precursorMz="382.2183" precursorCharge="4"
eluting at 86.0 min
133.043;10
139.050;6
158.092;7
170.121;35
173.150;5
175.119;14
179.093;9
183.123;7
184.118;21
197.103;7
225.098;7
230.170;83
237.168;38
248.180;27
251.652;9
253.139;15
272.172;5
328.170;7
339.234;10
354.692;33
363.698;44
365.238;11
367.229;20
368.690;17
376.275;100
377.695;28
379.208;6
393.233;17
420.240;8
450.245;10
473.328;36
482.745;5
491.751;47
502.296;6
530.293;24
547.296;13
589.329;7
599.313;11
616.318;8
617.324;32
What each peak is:
197.10	int HS-28
225.10	int HS
230.17	whole tag
237.17	y2^2
328.17	b6^3
365.24	a1
368.69	b4-18^2
376.28	y1
377.70	b4^2
393.23	b1
473.33	y2
482.75	b6-18^2
491.75	b6^2
502.30	a2
530.29	b2
589.33	a3
599.31	b3-18
617.32	b3
Interpretation: [+229.1629]-YHSHIDAPK[+229.1629] (confidence 0.99)
Chemical formula: C64[13C]8H110N16[15N]2O18
Precursor error: -0.9 ppm
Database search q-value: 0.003
Neutral mass: 1524.844 Da

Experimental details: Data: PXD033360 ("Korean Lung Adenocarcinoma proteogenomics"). Sampled organism(s): Homo sapiens. Recorded for this sample: material: lung tissue; clinical group: never-smoker lung adenocarcinoma without EGFR or ALK alteration; extract: tryptic peptides, high-pH reversed-phase fraction, global proteome; fraction: 17. Proteins were subjected to digestion with trypsin. Fragmentation by HCD; spectra measured on Q Exactive.